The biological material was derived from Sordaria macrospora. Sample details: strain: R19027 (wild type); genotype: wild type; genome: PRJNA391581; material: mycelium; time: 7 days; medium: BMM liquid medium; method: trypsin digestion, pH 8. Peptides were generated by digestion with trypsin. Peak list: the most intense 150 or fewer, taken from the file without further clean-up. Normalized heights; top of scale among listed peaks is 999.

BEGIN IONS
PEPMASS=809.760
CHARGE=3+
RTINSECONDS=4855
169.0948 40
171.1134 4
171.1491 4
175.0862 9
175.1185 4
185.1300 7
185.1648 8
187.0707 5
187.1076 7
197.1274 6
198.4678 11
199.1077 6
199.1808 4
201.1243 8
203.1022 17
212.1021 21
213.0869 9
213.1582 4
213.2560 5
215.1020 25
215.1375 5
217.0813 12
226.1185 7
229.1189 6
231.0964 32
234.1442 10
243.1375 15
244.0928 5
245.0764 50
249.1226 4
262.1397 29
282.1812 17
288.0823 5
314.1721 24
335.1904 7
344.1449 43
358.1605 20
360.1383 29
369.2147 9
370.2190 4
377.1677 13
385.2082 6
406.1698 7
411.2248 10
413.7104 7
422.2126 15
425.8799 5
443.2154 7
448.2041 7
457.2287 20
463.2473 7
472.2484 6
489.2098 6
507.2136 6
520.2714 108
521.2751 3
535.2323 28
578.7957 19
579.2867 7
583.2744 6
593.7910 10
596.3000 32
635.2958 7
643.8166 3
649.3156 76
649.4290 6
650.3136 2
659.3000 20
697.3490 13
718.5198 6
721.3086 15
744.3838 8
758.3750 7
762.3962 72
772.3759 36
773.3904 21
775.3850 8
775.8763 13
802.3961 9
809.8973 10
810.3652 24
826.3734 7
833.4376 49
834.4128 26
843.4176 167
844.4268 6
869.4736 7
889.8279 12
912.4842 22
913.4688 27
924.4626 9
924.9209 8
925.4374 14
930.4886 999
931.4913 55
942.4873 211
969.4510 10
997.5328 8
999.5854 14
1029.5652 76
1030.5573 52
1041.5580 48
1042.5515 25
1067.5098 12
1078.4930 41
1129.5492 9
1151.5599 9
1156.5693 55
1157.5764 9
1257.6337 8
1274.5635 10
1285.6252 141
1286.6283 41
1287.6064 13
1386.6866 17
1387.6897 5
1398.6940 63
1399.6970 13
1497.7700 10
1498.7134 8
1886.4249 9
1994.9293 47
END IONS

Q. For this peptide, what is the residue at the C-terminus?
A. It is lysine (K).

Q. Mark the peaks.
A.
m/z 234.1442: y2 +SK
m/z 335.1904: y3 +T
m/z 463.2473: y4 +Q
m/z 520.2714: y5 +G
m/z 649.3156: y6 +E
m/z 762.3962: y7 +L
m/z 833.4376: y8 +A
m/z 930.4886: y9 +P
m/z 1029.5652: y10 +V
m/z 659.3000: b6
m/z 772.3759: b7 +L
m/z 843.4176: b8 +A
m/z 422.2126: b8^2
m/z 942.4873: b9 +V
m/z 1041.5580: b10 +V
m/z 1156.5693: b11 +D
m/z 578.7957: b11^2
m/z 1285.6252: b12 +E
m/z 1398.6940: b13 +L
m/z 1497.7700: b14 +V
m/z 744.3838: y7-18
m/z 912.4842: y9-18
m/z 913.4688: y9-17
m/z 457.2287: y9-17^2
m/z 226.1185: b2-17
m/z 924.4626: b9-18
m/z 1257.6337: a12
m/z 171.1134: internal AV
m/z 185.1300: internal LA
m/z 185.1648: internal LV-28
m/z 187.0707: internal AD
m/z 187.1076: internal VD-28
m/z 197.1274: internal VP
m/z 203.1022: internal TE-28
m/z 213.0869: internal TE-18
m/z 213.1582: internal LV
m/z 215.1020: internal VD
m/z 217.0813: internal DT
m/z 231.0964: internal TE
m/z 245.0764: internal DE
m/z 282.1812: internal PAL
m/z 314.1721: internal ELA
m/z 344.1449: internal VDE
m/z 358.1605: internal DEL
m/z 385.2082: internal AVVD
m/z 411.2248: internal PALE
m/z 443.2154: internal VVDE
m/z 596.3000: internal PALEGQ
m/z 521.2751: y5 M+1
m/z 650.3136: y6 M+1
m/z 844.4268: b8 M+1
m/z 931.4913: y9 M+1
m/z 1157.5764: b11 M+1
m/z 1286.6283: b12 M+1
m/z 1399.6970: b13 M+1

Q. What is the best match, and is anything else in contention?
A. NKADTELAVVDELVPALEGQTSK
Estimated probability: 0.99

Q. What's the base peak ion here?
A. m/z 930.4886: y9, the last 9 residues (PALEGQTSK), charge 1+.